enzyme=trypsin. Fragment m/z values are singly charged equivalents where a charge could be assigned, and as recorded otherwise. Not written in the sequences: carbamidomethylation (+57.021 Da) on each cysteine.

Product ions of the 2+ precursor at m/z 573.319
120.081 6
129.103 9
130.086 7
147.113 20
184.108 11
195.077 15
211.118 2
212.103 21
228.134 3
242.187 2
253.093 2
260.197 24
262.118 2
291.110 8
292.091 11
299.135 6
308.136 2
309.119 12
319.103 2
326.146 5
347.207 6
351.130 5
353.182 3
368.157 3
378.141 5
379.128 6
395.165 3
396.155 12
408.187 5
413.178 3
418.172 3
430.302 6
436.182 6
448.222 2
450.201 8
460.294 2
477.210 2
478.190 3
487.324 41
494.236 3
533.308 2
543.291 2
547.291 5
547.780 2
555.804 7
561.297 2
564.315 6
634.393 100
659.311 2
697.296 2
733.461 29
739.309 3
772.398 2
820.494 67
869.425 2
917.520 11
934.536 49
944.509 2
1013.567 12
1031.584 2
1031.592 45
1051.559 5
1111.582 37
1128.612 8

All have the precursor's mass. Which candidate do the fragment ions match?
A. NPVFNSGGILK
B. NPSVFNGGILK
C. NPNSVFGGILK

Answer C: NPNSVFGGILK. b and y ions matched: 8 for A, 9 for B and 13 for C.

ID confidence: very high
Peak identities: {"y1 +K": 147.113, "y2 +L": 260.197, "y4 +GI": 430.302, "y5 +G": 487.324, "y6 +F": 634.393, "y7 +V": 733.461, "y8 +S": 820.494, "y9 +N": 934.536, "y10 +P": 1031.592, "b2 +NP": 212.103, "b3 +N": 326.146, "b4 +S": 413.178, "b6 +VF": 659.311, "y1-18": 129.103, "y1-17": 130.086, "y2-18": 242.187, "b2-17": 195.077, "b3-18": 308.136, "b3-17": 309.119, "b4-18": 395.165, "b4-17": 396.155, "b5-18": 494.236, "a2": 184.108, "precursor-18(2+)": 564.315, "int(GGI)": 228.134, "int(FGG)": 262.118, "int(PNS)": 299.135, "int(NSVF)": 448.222, "immonium F": 120.081}